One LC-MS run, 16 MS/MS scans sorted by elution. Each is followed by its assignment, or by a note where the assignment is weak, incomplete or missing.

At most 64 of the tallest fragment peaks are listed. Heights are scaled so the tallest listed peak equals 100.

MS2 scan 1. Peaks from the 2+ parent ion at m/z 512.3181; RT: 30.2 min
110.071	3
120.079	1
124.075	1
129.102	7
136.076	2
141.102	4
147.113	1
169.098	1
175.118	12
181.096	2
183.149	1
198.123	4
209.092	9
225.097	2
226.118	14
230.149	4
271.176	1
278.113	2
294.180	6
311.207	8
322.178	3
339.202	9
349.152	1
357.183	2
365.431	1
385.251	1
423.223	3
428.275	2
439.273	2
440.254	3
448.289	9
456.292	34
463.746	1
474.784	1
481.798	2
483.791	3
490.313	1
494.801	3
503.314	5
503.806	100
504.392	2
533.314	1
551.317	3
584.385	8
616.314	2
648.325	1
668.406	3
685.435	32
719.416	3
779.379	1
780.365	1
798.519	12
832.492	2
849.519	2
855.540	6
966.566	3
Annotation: 175.118 (y1) | 685.435 (y6) | 798.519 (y7) | 855.540 (y8) | 428.275 (y8++) | 169.098 (b2) | 226.118 (b3) | 339.202 (b4) | 849.519 (b9) | 668.406 (y6-NH3) | 832.492 (b9-NH3) | 141.102 (a2) | 198.123 (a3) | 311.207 (a4) | 503.314 (prec-H2O++) | 503.806 (prec-NH3++)
Best hit: APGLVIQAVR
Reliability: tentative

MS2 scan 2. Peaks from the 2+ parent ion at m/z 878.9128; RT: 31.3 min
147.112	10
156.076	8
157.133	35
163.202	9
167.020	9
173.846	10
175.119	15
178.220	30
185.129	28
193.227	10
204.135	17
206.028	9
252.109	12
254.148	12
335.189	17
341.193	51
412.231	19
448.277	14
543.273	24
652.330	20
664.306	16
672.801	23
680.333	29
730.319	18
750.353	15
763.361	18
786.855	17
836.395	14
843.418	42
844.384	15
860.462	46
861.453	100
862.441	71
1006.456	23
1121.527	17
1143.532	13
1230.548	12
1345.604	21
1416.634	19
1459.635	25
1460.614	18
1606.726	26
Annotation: 147.112 (y1) | 204.135 (y2) | 341.193 (y3) | 412.231 (y4) | 543.273 (y5) | 680.333 (y6) | 1006.456 (y8) | 1143.532 (y9) | 1230.548 (y10) | 672.801 (y11++) | 1459.635 (y12) | 730.319 (y12++) | 786.855 (y13++) | 185.129 (b2) | 1345.604 (b11) | 1416.634 (b12) | 664.306 (b11-H2O++) | 157.133 (a2)
Best hit: ALLN[+0.9840]NSHYYHMAHGK
Reliability: fairly confident
Lower-ranked matches: ALLNN[+0.9840]SHYYHMAHGK (doubtful)
Localization is not certain.
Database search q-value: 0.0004; Protein match: Dihydrolipoyl dehydrogenase, mitochondrial (DLD, P09622); Taxon: Homo sapiens; Residues the ladder does not order: A1-L2

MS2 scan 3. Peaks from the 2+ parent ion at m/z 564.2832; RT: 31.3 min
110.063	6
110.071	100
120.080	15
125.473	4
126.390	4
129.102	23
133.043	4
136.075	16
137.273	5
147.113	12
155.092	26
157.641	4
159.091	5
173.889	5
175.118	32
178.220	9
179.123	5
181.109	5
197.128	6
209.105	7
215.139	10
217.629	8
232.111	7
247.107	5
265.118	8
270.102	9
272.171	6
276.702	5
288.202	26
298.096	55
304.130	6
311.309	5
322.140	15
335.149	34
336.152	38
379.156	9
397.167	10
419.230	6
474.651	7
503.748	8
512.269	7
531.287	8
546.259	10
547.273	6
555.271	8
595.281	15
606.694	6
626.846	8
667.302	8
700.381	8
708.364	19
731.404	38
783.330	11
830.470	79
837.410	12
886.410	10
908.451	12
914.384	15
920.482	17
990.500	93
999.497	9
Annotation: 175.118 (y1) | 288.202 (y2) | 531.287 (y4) | 731.404 (y6) | 830.470 (y7) | 990.500 (y8) | 298.096 (b2) | 397.167 (b3) | 379.156 (b3-H2O) | 270.102 (a2) | 110.071 (imm(H)) | 133.043 (imm(C(cam)))
Best hit: HC[+57.0215]VSLNEIR
Reliability: confident
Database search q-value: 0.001; Protein match: Spectrin alpha chain, erythrocytic 1 (SPTA1, P02549); Taxon: Homo sapiens; Residues the ladder does not order: S4-L5, N6-E7

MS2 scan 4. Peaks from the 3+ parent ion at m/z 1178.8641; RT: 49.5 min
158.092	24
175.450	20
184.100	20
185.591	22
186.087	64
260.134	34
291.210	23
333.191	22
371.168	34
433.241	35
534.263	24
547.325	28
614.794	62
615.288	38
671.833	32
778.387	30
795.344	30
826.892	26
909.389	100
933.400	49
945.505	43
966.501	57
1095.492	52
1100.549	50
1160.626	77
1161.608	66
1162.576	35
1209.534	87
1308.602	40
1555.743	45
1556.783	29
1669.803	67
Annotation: 333.191 (y2) | 795.344 (y6) | 909.389 (y7) | 1095.492 (y9) | 1209.534 (y10) | 1308.602 (y11) | 933.400 (y16++) | 186.087 (b2) | 371.168 (b4) | 614.794 (b12++) | 1555.743 (b15) | 778.387 (b15++) | 1669.803 (b16) | 826.892 (b16-NH3++) | 158.092 (a2)
Best hit: NAGQPLHASSHQLVDNPGC[+57.0215]NEVNSVNC[+57.0215]NTSWK
Reliability: fairly confident
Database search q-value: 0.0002; Protein match: Inositol 1,4,5-trisphosphate-gated calcium channel ITPR1 (ITPR1, Q14643); Taxon: Homo sapiens; Residues the ladder does not order: N1-A2, G3-Q4, P5-Q12, L13-D15, P17-E21, S24-V25, C27-S30, W31-K32

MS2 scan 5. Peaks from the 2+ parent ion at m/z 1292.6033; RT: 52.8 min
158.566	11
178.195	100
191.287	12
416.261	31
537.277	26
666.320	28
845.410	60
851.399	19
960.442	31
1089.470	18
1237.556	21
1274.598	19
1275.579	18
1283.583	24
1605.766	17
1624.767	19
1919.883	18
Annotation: 416.261 (y3) | 845.410 (y7) | 960.442 (y8) | 1089.470 (y9) | 537.277 (b5) | 666.320 (b6) | 851.399 (b8) | 1624.767 (b14)
Best hit: GTQLHEANQQLQFEN[+0.9840]NAEDLQR
Reliability: fairly confident
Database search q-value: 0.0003; Protein match: Spectrin alpha chain, erythrocytic 1 (SPTA1, P02549); Taxon: Homo sapiens; Residues the ladder does not order: G1-H5, A7-N8, Q9-F13, N16-D19, L20-R22

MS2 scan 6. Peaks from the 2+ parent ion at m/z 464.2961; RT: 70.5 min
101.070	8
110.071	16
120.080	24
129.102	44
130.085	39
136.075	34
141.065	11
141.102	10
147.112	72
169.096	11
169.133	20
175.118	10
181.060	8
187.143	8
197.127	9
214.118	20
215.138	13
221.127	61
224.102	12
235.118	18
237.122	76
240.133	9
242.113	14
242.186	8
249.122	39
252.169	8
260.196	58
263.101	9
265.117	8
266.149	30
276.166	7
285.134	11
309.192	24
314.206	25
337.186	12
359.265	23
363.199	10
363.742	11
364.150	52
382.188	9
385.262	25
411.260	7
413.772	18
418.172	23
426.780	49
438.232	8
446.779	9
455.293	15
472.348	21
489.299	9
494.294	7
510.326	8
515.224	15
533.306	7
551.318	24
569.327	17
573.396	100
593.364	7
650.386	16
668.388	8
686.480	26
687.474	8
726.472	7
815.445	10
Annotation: 147.112 (y1) | 260.196 (y2) | 359.265 (y3) | 472.348 (y4) | 573.396 (y5) | 686.480 (y6) | 385.262 (y7++) | 242.113 (b3) | 569.327 (b6) | 129.102 (y1-H2O) | 130.085 (y1-NH3) | 242.186 (y2-H2O) | 426.780 (y8-H2O++) | 141.065 (b2-H2O) | 224.102 (b3-H2O) | 337.186 (b4-H2O) | 438.232 (b5-H2O) | 551.318 (b6-H2O) | 650.386 (b7-H2O) | 214.118 (a3) | 455.293 (prec-H2O++) | 169.133 (int T[-18.0106]I-CO) | 187.143 (int IT-CO) | 197.127 (int T[-18.0106]I) | 215.138 (int IT) | 314.206 (int TLV) | 411.260 (int T[-18.0106]ITL)
Best hit: GTT[-18.0106]ITLVLK
Reliability: tentative
Lower-ranked matches: GT[-18.0106]TITLVLK (tentative)
Localization is not certain.
Protein match: Endoplasmin (HSP90B1, P14625); Taxon: Homo sapiens

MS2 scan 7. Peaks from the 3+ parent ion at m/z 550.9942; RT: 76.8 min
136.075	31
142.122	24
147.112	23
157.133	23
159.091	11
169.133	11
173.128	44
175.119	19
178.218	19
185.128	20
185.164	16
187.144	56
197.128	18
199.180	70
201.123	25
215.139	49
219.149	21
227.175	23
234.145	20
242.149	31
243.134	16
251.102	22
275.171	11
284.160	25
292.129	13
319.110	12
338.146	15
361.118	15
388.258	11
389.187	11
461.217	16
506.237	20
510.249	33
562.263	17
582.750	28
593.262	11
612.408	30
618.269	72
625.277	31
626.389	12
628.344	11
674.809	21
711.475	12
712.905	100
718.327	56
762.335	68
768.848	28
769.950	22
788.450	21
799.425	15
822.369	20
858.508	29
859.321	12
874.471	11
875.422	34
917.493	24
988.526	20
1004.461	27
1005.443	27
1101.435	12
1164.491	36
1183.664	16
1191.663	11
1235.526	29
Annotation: 147.112 (y1) | 234.145 (y2) | 626.389 (y6) | 1183.664 (y10) | 712.905 (y13++) | 227.175 (b2) | 628.344 (b6) | 199.180 (a2)
Best hit: LLGALC[+57.0215]LQRPPVVSK
Reliability: leaning

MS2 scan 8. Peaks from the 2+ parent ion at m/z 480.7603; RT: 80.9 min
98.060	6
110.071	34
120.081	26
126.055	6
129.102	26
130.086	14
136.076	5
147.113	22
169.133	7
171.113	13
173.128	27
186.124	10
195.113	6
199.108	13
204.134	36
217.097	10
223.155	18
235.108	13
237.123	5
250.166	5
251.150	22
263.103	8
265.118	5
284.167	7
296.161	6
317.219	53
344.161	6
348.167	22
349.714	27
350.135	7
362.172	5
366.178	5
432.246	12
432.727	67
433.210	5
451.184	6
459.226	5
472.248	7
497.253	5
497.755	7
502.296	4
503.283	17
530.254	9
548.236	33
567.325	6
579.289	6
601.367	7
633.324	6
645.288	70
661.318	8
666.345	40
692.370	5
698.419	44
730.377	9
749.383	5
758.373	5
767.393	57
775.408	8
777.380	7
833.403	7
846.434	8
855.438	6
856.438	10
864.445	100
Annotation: 502.296 (y4) | 601.367 (y5) | 698.419 (y6) | 349.714 (y6++) | 263.103 (b2) | 459.226 (b4) | 235.108 (a2) | 472.248 (prec-NH3++) | 120.081 (imm(F))
Best hit: FDPVRVDI
Reliability: doubtful

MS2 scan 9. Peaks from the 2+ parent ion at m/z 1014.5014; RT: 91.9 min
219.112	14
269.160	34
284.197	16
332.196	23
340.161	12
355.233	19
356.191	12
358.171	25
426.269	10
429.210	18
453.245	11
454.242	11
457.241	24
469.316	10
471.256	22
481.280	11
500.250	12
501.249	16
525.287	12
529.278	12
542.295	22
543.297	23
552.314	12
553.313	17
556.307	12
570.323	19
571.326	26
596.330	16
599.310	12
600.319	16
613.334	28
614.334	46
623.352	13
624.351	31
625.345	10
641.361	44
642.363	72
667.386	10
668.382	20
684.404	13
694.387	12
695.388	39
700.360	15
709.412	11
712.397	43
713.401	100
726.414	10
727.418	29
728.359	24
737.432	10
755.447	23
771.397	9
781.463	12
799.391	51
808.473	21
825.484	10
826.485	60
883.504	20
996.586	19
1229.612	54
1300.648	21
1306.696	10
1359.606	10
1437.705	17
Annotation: 269.160 (y2) | 356.191 (y3) | 457.241 (y4) | 556.307 (y5) | 1229.612 (y11) | 1300.648 (y12) | 1437.705 (y13) | 219.112 (b2) | 332.196 (b3) | 728.359 (b6) | 799.391 (b7) | 1359.606 (b12) | 700.360 (a6) | 771.397 (a7)
Best hit: AFLMQHAPANDYLVTSHI
Reliability: confident
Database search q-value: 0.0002; Protein match: Lon protease homolog, mitochondrial (LONP1, P36776); Taxon: Homo sapiens; Residues the ladder does not order: A1-F2, M4-Q5, P8-Y12, H17-I18

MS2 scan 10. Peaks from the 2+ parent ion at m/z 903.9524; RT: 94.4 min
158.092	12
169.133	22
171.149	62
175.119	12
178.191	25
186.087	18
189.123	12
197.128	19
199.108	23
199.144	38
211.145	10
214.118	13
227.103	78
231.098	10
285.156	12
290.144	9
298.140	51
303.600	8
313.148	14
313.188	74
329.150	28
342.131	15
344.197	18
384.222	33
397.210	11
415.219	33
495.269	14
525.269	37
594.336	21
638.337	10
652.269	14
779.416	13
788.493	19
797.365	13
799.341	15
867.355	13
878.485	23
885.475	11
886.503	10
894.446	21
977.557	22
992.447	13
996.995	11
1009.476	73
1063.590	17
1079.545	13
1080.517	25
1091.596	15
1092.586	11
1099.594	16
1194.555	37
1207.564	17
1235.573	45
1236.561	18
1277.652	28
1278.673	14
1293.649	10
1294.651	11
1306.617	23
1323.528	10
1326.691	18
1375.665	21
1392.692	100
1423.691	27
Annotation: 189.123 (y2) | 415.219 (y4) | 1423.691 (y13) | 199.144 (b2) | 313.188 (b3) | 384.222 (b4) | 878.485 (b8) | 977.557 (b9) | 1091.596 (b10) | 1277.652 (b12) | 1392.692 (b13) | 397.210 (y4-H2O) | 1375.665 (b13-NH3) | 171.149 (a2) | 285.156 (int VNA) | 298.140 (int PEA) | 342.131 (int DPE) | 495.269 (int PIFH) | 594.336 (int PIFHV)
Best hit: VVNAPIFHVNADDPEAV
Reliability: confident
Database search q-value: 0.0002; Protein match: 2-oxoglutarate dehydrogenase-like, mitochondrial (OGDHL, Q9ULD0); Taxon: Homo sapiens; Residues the ladder does not order: P5-H8, A11-D12, P14-E15, A16-V17

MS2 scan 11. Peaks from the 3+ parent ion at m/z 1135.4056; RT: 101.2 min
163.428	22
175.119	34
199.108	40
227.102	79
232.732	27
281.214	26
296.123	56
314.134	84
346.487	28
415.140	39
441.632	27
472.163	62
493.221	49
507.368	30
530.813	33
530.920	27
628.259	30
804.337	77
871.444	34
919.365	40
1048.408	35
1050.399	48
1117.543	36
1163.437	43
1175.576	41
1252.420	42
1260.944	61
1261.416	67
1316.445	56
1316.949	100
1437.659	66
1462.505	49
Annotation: 175.119 (y1) | 493.221 (y4) | 804.337 (y7) | 919.365 (y8) | 1048.408 (y9) | 1163.437 (y10) | 1462.505 (y13) | 1252.420 (y21++) | 1316.445 (y22++) | 296.123 (int PES-H2O) | 314.134 (int PES) | 472.163 (int SSHC[+57.0215]) | 1316.949 (y22++ M+1)
Best hit: C[+57.0215]IPESWQC[+57.0215]DTFNDC[+57.0215]EDN[-17.0265]SDEDSSHC[+57.0215]ASR
Reliability: doubtful

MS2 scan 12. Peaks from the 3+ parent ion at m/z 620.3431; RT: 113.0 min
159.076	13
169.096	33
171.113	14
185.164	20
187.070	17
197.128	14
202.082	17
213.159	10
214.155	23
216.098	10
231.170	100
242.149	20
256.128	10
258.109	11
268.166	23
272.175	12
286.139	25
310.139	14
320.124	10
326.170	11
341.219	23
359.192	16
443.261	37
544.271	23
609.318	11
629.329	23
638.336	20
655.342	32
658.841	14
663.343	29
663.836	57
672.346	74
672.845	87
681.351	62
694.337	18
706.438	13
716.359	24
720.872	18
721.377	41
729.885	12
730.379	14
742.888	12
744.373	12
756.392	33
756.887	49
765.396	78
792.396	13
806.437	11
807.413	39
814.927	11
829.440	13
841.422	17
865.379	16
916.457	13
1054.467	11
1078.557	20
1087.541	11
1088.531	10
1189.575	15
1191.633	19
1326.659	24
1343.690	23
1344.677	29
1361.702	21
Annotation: 231.170 (y2) | 242.149 (b2) | 341.219 (b3) | 609.318 (b11++) | 1361.702 (b13) | 681.351 (b13++) | 729.885 (b14++) | 765.396 (b15++) | 814.927 (b16++) | 213.159 (y2-H2O) | 1087.541 (b10-NH3) | 544.271 (b10-NH3++) | 629.329 (b12-NH3++) | 1343.690 (b13-H2O) | 1344.677 (b13-NH3) | 672.346 (b13-H2O++) | 672.845 (b13-NH3++) | 720.872 (b14-H2O++) | 721.377 (b14-NH3++) | 756.392 (b15-H2O++) | 756.887 (b15-NH3++) | 214.155 (a2) | 169.096 (int PA) | 171.113 (int IG) | 256.128 (int SPA) | 268.166 (int PAV) | 286.139 (int GDL)
Best hit: QLVFHIGHGDLGSPAVLV
Reliability: fairly confident
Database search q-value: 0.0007; Protein match: GDH/6PGL endoplasmic bifunctional protein (H6PD, O95479); Taxon: Homo sapiens; Residues the ladder does not order: Q1-L2, F4-L11, G12-S13, L17-V18

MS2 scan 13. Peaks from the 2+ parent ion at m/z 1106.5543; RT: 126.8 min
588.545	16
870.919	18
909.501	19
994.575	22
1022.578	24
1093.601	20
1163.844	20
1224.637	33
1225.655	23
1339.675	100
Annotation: 909.501 (b8) | 1022.578 (b9) | 1093.601 (b10) | 1224.637 (b11) | 1339.675 (b12) | 994.575 (a9)
Best hit: ILRDPAGWLAMDPDSGQVTAV
Reliability: fairly confident
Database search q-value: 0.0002; Protein match: Cadherin-3 (CDH3, P22223); Taxon: Homo sapiens; Residues the ladder does not order: I1-W8, P13-V21

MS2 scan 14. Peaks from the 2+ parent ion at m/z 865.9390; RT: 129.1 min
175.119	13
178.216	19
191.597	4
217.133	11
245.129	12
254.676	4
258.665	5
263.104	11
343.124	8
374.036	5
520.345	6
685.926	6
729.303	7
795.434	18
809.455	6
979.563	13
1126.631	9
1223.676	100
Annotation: 175.119 (y1) | 795.434 (y7) | 979.563 (y9) | 1126.631 (y10) | 1223.676 (y11) | 263.104 (b2) | 217.133 (int PF-CO) | 245.129 (int PF)
Best hit: FDSSAPFIASSSVLFR
Reliability: fairly confident
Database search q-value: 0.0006; Protein match: Cadherin EGF LAG seven-pass G-type receptor 2 (CELSR2, Q9HCU4); Taxon: Homo sapiens; Residues the ladder does not order: F1-D2, S3-A5, I8-A9, S10-F15

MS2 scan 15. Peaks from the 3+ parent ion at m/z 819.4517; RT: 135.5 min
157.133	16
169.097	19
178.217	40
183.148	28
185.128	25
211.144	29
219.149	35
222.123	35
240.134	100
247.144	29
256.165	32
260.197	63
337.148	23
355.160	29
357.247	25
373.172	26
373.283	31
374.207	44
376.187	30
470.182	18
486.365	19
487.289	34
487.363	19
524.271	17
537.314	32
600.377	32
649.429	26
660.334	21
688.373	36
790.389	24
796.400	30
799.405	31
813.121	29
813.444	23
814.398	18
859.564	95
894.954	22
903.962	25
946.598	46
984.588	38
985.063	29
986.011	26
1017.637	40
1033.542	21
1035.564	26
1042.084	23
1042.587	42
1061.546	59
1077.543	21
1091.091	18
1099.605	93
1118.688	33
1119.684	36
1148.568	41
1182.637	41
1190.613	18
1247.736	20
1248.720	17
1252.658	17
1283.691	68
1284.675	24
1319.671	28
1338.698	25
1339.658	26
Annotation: 260.197 (y2) | 373.283 (y3) | 486.365 (y4) | 649.429 (y5) | 859.564 (y7) | 946.598 (y8) | 1017.637 (y9) | 1118.688 (y10) | 1247.736 (y11) | 984.588 (y18++) | 1042.084 (y19++) | 1099.605 (y20++) | 373.172 (b3) | 814.398 (b7) | 903.962 (b17++) | 1091.091 (y20-NH3++) | 240.134 (b2-H2O) | 355.160 (b3-H2O) | 470.182 (b4-H2O) | 796.400 (b7-H2O) | 1077.543 (b10-H2O) | 1190.613 (b11-H2O) | 1319.671 (b12-H2O) | 660.334 (b12-H2O++) | 790.389 (b15-NH3++) | 894.954 (b17-H2O++) | 1033.542 (b19-NH3++) | 813.121 (prec-H2O+++) | 813.444 (prec-NH3+++) | 183.148 (int PL-CO) | 211.144 (int PL) | 374.207 (int PLY) | 487.289 (int PLYL) | 524.271 (int PPSLE) | 600.377 (int PLYLL) | 1042.587 (y19++ M+1) | 1119.684 (y10 M+1)
Best hit: EKDN[+0.9840]GIRPPSLETASPLYLLLK via the M+1 peak
Reliability: fairly confident
Protein match: Protein 4.2 (EPB42, P16452); Taxon: Homo sapiens; Residues the ladder does not order: E1-K2, G5-R7, P8-L11, P16-L17, L21-K22

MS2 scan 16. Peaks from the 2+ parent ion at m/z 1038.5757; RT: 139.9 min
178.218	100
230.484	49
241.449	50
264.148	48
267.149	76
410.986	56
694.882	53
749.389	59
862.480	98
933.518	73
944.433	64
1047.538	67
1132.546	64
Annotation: 749.389 (b7) | 862.480 (b8) | 933.518 (b9) | 1047.538 (b10)
Best hit: ANHAELILANPSPVLIYQI
Reliability: tentative

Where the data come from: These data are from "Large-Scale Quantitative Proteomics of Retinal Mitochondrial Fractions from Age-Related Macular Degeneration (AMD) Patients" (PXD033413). The sample is from Homo sapiens. Label-free quantitative proteomics of organelle (mitochondria)-enriched fractions of retinal pigment epithelium from human donor eyes, comparing donors without AMD (Minnesota Grading System stage 1) with donors with early AMD (stage 2). The aim is to find dysregulation of the RPE mitochondrial proteome during the transition from healthy aging to early AMD. Sample conditions: material: retinal pigment epithelium, organelle-enriched fraction; clinical group: early AMD (Minnesota Grading System stage 2). enzyme=trypsin. The experiment used Orbitrap Fusion Lumos as its mass spectrometer.